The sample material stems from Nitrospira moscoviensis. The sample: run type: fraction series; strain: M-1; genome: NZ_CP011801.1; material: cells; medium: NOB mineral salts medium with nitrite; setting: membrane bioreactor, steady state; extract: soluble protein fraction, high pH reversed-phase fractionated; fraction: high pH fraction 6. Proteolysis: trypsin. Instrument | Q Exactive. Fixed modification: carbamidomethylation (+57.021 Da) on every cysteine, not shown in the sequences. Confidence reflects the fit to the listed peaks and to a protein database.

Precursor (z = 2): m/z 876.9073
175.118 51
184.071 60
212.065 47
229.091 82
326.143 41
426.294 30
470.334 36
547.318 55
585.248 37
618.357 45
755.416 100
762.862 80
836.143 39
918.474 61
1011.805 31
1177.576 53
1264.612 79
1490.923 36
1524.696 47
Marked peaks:
175.12	y1
547.32	y5
618.36	y6
755.42	y7
918.47	y8
1177.58	y10
1264.61	y11
1524.70	y13
762.86	y13++
229.09	b2
326.14	b3
212.07	b2-NH3
Best hit: NNPYSGW(ox)YHAATTVR (prob. 0.75)
Precursor neutral mass: 1751.800 Da